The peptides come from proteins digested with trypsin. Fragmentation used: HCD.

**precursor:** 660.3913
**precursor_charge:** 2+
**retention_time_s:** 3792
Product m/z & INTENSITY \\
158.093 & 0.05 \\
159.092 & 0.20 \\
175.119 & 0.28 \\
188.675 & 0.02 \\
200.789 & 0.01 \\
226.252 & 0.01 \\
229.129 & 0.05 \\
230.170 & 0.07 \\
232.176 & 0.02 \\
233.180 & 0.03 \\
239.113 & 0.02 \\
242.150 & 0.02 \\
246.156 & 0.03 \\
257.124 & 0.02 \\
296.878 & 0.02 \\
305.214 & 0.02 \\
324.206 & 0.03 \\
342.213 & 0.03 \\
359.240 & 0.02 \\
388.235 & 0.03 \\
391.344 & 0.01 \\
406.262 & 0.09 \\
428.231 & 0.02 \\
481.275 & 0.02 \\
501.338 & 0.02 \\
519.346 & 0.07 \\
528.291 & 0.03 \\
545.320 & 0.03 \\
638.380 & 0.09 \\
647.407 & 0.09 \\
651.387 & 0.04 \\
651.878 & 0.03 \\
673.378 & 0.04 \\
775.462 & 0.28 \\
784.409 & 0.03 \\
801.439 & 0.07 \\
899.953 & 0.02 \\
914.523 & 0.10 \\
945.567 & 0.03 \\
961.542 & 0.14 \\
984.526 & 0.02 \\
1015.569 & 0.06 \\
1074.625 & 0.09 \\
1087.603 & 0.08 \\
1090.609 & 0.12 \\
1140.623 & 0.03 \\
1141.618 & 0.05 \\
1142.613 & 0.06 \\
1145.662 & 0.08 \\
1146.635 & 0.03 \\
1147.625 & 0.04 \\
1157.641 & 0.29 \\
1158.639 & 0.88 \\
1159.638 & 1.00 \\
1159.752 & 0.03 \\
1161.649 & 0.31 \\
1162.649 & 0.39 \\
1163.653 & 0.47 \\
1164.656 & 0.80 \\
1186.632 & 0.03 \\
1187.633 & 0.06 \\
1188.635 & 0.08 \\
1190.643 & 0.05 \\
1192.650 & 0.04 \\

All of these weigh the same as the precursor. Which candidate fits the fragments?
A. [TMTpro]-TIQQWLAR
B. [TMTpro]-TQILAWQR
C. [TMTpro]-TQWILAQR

A, i.e. [TMTpro]-TIQQWLAR.

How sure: 99%
Peaks accounted for:
| m/z | ion |
|---|---|
| 158.093 | y1-NH3+ |
| 159.092 | immonium W |
| 175.119 | y1+ |
| 229.129 | y2-NH3+ |
| 246.156 | y2+ |
| 305.214 | intact tag |
| 342.213 | y3-NH3+ |
| 359.240 | y3+ |
| 406.262 | b1+ |
| 428.231 | QWL internal |
| 501.338 | b2-H2O+ |
| 519.346 | b2+ |
| 528.291 | y4-NH3+ |
| 545.320 | y4+ |
| 647.407 | b3+ |
| 651.387 | prec-H2O++ |
| 651.878 | prec-NH3++ |
| 673.378 | y5+ |
| 775.462 | b4+ |
| 784.409 | y6-NH3+ |
| 801.439 | y6+ |
| 914.523 | y7+ |
| 961.542 | b5+ |
| 1074.625 | b6+ |
| 1145.662 | b7+ |